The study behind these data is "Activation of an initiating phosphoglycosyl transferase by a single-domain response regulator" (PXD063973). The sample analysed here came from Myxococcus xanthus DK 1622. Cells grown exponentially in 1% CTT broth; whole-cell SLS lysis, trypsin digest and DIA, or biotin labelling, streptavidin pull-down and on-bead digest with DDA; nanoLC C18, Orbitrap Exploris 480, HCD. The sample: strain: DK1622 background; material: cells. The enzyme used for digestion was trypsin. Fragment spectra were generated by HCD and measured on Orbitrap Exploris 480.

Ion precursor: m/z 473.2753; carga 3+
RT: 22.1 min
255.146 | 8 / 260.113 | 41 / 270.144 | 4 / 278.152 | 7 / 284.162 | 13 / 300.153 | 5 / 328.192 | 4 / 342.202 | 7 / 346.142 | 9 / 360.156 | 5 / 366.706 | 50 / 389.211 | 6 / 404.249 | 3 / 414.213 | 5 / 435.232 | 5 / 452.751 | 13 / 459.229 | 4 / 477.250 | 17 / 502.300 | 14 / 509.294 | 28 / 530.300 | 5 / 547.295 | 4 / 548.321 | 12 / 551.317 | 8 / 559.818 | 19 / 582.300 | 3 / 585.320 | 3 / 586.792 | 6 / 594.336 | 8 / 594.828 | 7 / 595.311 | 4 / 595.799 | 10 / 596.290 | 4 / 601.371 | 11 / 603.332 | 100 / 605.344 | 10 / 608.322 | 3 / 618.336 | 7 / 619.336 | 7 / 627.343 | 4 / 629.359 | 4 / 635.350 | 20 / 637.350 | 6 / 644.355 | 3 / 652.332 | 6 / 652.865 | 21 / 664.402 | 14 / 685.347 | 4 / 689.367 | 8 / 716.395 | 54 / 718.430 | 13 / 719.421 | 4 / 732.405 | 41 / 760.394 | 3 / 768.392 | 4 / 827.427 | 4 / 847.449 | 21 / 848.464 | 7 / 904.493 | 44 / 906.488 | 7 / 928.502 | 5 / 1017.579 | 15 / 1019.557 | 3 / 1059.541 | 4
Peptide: LVSTLGELKGAAMK (0.99)
Formula: C62H112N16O19S
Precursor error: +2.1 ppm
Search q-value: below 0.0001
Organism: Myxococcus xanthus
Measured neutral mass: 1416.804 Da
Order not shown by the fragments: G6-E7, G10-A12, M13-K14
Assigned peaks:
255.146 | 8 (?) / 260.113 | 41 (?) / 270.144 | 4 (?) / 278.152 | 7 (y2) / 284.162 | 13 (?) / 300.153 | 5 (?) / 328.192 | 4 (?) / 342.202 | 7 (?) / 346.142 | 9 (?) / 360.156 | 5 (?) / 366.706 | 50 (?) / 389.211 | 6 (?) / 404.249 | 3 (?) / 414.213 | 5 (?) / 435.232 | 5 (?) / 452.751 | 13 (y9++) / 459.229 | 4 (?) / 477.250 | 17 (y5) / 502.300 | 14 (?) / 509.294 | 28 (y10++) / 530.300 | 5 (?) / 547.295 | 4 (?) / 548.321 | 12 (?) / 551.317 | 8 (?) / 559.818 | 19 (y11++) / 582.300 | 3 (?) / 585.320 | 3 (?) / 586.792 | 6 (?) / 594.336 | 8 (?) / 594.828 | 7 (?) / 595.311 | 4 (?) / 595.799 | 10 (?) / 596.290 | 4 (?) / 601.371 | 11 (?) / 603.332 | 100 (y12++) / 605.344 | 10 (y6) / 608.322 | 3 (?) / 618.336 | 7 (?) / 619.336 | 7 (?) / 627.343 | 4 (?) / 629.359 | 4 (?) / 635.350 | 20 (?) / 637.350 | 6 (?) / 644.355 | 3 (y13-NH3++) / 652.332 | 6 (?) / 652.865 | 21 (y13++) / 664.402 | 14 (?) / 685.347 | 4 (?) / 689.367 | 8 (?) / 716.395 | 54 (?) / 718.430 | 13 (y7) / 719.421 | 4 (?) / 732.405 | 41 (?) / 760.394 | 3 (?) / 768.392 | 4 (?) / 827.427 | 4 (?) / 847.449 | 21 (?) / 848.464 | 7 (?) / 904.493 | 44 (y9) / 906.488 | 7 (?) / 928.502 | 5 (?) / 1017.579 | 15 (y10) / 1019.557 | 3 (?) / 1059.541 | 4 (?)
Further peaks fit a co-eluting peptide: VMDVLVDR [z=2] - 346.142 = b3; 502.300 = y4; 601.371 = y5; 716.395 = y6